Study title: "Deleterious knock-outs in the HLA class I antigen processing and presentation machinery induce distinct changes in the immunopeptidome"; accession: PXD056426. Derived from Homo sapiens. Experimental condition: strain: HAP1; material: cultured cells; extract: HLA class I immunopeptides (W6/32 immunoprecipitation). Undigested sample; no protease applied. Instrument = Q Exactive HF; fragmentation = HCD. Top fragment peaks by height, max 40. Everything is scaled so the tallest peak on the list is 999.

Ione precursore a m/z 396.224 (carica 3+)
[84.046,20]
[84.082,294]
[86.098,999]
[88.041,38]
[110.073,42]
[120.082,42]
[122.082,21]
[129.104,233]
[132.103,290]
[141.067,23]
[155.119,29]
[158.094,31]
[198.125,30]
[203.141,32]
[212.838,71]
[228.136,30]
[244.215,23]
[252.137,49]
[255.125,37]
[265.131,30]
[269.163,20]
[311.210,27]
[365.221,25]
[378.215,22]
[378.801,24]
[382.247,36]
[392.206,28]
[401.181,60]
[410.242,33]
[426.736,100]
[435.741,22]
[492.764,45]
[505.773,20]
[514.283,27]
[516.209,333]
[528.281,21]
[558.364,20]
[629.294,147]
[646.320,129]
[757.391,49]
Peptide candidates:
1. REDDIKINAL, probability 99%
Mods: none
Calculated mass: 1185.6354 Da
Protein match: DBF4-type zinc finger-containing protein 2 (ZDBF2, Q9HCK1)
Position in protein: 1837-1846
Species: Homo sapiens
Precursor neutral mass: 1185.650 Da
Fragment assignments: 86.098 -> immonium L/I; 516.209 -> b4; 84.082 -> immonium K-NH3; 132.103 -> y1; 629.294 -> b5; 426.736 -> b7-H2O++; 401.181 -> b3; 757.391 -> b6; 492.764 -> b8++; 88.041 -> immonium D; 203.141 -> y2; 228.136 -> int. IN; 435.741 -> b7++; 528.281 -> b9++; 558.364 -> y5; 84.046 -> immonium E-H2O